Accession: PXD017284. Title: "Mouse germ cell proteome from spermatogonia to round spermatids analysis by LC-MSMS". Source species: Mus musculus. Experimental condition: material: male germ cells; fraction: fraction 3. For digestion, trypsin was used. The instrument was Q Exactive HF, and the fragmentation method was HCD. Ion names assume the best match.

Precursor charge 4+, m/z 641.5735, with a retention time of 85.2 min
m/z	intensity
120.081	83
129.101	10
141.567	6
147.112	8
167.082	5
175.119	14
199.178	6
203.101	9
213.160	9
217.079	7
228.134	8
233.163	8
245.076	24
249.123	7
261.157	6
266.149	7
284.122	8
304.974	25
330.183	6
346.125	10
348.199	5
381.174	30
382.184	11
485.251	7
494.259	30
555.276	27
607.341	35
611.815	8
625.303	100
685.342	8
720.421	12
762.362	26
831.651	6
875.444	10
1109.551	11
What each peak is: {"175.119": "y1 +R", "625.303": "y5", "762.362": "y6 +H", "875.444": "y7 +L", "1109.551": "y9 +SF", "555.276": "y9 2+", "611.815": "y10 2+ +L", "685.342": "y11 2+ +F", "266.149": "b3 +PPA", "381.174": "b4 +D", "494.259": "b5 +L", "607.341": "b6 +L", "720.421": "b7 +L", "382.184": "y3-NH3", "217.079": "internal-ED-CO", "233.163": "internal-FL-CO", "245.076": "internal-ED", "261.157": "internal-FL", "284.122": "internal-PAD", "346.125": "internal-TED", "348.199": "internal-LHP", "485.251": "internal-SFLH", "120.081": "imm F"}
Possible sequences:
1. PPADLLLTEDEFLSFLHPEHSR (0.99)
Mods: none; Formula: C117H175N29O36; Calculated mass: 2562.2755 Da; Matched intensity: 82%; Backbone bonds with an ion: 12 of 21; From protein: 45 kDa calcium-binding protein (Sdf4, Q61112); Location: 209-230; Species: Mus musculus; Measured neutral mass: 2562.265 Da; Peptide ends: one end was not made by the enzyme; Stretches of unproven order: P1-A3, T8-E11, S14-F15, P18-S21